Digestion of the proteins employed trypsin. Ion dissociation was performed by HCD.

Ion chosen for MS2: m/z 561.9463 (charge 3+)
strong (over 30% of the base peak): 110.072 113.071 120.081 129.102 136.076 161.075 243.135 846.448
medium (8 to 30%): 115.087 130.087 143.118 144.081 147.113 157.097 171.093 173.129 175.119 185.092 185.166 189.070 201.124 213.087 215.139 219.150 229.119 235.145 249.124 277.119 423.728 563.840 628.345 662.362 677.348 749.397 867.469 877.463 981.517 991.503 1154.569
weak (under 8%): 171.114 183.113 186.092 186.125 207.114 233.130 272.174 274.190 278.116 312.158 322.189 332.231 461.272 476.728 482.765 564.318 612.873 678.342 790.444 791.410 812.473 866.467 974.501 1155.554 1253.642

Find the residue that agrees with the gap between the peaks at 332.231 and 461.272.
Gap of 129.041 observed, consistent with residue mass 129.043 for glutamate (E).

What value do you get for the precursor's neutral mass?
1682.817 Da; that is (m/z − 1.00728) times 3.

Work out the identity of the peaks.
m/z 147.11: y1 +K
m/z 332.23: y3 +GK
m/z 461.27: y4 +E
m/z 677.35: y6 +SE
m/z 877.46: y8 +SL
m/z 991.50: y9 +N
m/z 1154.57: y10 +Y
m/z 1253.64: y11 +V
m/z 189.07: b2 +GM
m/z 129.10: y1-H2O
m/z 130.09: y1-NH3
m/z 161.08: a2
m/z 136.08: immonium Y

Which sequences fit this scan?
GMLEVYNSLSEEGKK
Estimated confidence: 0.99

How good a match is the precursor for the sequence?
That is an error of -0.9 ppm, since the calculated m/z is 561.9468.

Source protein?
Ketol-acid reductoisomerase, chloroplastic (A0A3B6A1F1), residues 397 to 411 (other genes whose proteins hold it: 3).